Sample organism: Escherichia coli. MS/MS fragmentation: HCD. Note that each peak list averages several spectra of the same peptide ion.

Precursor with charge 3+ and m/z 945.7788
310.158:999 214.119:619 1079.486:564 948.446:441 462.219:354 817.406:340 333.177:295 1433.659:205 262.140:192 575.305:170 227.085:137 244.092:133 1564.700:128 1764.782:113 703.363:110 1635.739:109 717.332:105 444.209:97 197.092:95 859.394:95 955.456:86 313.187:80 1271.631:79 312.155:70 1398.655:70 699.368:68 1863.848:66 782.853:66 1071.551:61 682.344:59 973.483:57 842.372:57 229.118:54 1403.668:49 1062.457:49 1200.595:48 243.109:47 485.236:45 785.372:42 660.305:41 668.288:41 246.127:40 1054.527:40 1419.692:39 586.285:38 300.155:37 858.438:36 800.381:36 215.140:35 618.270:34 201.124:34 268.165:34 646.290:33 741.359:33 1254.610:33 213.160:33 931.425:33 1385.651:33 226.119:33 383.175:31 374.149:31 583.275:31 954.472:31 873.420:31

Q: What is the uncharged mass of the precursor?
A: Computed: 2834.315 Da. Method: (m/z − 1.00728) × 3.

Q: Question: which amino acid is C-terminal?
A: Lysine, written K.

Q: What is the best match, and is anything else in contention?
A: VNVGDTLC[Carbamidomethyl]IVEAMK[Biotin]MMNQIEADK [almost certain]

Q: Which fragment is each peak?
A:
m/z 197.092: b2-NH3
m/z 201.124: VE-CO internal
m/z 213.160: IV internal
m/z 214.119: b2
m/z 215.140: TL internal
m/z 229.118: VE internal
m/z 243.109: NQ internal
m/z 262.140: y2
m/z 300.155: VEA internal
m/z 313.187: b3
m/z 333.177: y3
m/z 374.149: MNQ internal
m/z 444.209: y4-H2O
m/z 462.219: y4
m/z 485.236: b5
m/z 575.305: y5
m/z 586.285: b6
m/z 682.344: b7-NH3
m/z 699.368: b7
m/z 703.363: y6
m/z 717.332: y10++
m/z 782.853: y11++
m/z 800.381: y7-NH3
m/z 817.406: y7
m/z 842.372: b8-NH3
m/z 859.394: b8
m/z 931.425: y8-NH3
m/z 948.446: y8
m/z 954.472: b9-H2O
m/z 955.456: b9-NH3
m/z 1054.527: b10-NH3
m/z 1062.457: y9-NH3
m/z 1071.551: b10
m/z 1079.486: y9
m/z 1200.595: b11
m/z 1254.610: b12-NH3
m/z 1271.631: b12
m/z 1385.651: b13-NH3
m/z 1433.659: y10
m/z 1564.700: y11
m/z 1635.739: y12
m/z 1764.782: y13
m/z 1863.848: y14

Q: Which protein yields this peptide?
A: Biotin carboxyl carrier protein of acetyl-CoA carboxylase (accB, P0ABD8), residues 109 to 131.

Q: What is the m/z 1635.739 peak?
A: The ion y12 accounts for m/z 1635.739: the last 12 residues (AMKMMNQIEADK), charge 1+.